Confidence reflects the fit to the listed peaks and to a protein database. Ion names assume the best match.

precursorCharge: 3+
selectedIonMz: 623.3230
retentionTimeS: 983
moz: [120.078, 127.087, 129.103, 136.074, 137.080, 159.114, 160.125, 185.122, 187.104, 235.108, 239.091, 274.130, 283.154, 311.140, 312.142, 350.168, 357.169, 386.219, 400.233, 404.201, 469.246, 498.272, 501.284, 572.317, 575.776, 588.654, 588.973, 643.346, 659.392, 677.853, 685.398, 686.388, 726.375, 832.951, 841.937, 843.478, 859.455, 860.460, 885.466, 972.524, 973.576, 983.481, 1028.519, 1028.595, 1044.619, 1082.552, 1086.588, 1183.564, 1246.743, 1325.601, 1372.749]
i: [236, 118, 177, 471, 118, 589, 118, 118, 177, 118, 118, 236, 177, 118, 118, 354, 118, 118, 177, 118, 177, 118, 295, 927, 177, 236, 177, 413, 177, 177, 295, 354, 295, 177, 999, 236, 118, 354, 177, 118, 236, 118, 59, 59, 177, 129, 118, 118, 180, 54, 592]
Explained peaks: 120.078: Imm-F, 136.074: Imm-Y, 159.114: a2, 187.104: b2, 350.168: b3, 400.233: y3, 501.284: y4, 572.317: y5, 677.853: y13-NH3++, 685.398: y6, 843.478: y8, 1086.588: y10, 1183.564: b11
Possible sequences:
1. SVYFSPTDKSAIATPQR [99%]
PTMs: none
Elemental formula: C83H130N22O27
Mass error: -0.2 ppm
Matched intensity: 36%
Residues the ladder does not order: S1-V2, F4-T7, D8-K9, S10-A11, P15-R17

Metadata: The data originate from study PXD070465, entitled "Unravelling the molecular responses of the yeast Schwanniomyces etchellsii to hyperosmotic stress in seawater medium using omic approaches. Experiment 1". The digest was prepared with trypsin. Instrument for these spectra: TripleTOF 6600+.